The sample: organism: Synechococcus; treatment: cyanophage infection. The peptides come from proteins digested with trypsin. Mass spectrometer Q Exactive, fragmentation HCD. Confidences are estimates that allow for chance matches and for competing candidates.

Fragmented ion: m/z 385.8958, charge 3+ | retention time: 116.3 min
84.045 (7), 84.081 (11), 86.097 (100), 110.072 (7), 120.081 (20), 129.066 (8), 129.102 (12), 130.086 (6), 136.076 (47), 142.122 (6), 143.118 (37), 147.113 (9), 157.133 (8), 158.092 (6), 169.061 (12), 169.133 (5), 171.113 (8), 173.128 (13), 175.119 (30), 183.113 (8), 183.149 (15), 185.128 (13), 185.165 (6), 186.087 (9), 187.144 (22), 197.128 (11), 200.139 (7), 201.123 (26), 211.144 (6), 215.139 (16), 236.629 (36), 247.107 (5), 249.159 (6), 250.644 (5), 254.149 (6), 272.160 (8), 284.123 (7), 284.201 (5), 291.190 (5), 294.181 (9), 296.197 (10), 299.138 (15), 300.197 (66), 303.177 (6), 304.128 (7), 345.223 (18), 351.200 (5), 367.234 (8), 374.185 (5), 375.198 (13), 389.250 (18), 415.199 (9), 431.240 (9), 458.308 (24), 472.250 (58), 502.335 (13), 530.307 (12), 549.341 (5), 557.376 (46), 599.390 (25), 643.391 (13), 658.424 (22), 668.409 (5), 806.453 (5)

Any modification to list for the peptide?
No modification to report.

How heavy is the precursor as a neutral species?
Multiplying (m/z − 1.00728) by 3 gives a neutral mass of 1154.666 Da.

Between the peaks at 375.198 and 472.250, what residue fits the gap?
The gap comes to 97.052. The residue that fits is proline (P), residue mass 97.053.

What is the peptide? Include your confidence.
1. LAVTVTVPAER (confidence 99%)

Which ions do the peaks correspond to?
84.045 imm(E-H2O)
86.097 imm(L/I)
157.133 a2
158.092 y1-NH3
175.119 y1
185.128 b2
236.629 y4 2+
254.149 internal-AVT-H2O
272.160 internal-AVT
367.234 b4-H2O
375.198 y3
472.250 y4

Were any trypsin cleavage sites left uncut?
Missed cleavages: none.

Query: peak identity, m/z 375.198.
The ion observed at m/z 375.198 is y3. It represents the last 3 residues (AER), charge 1+.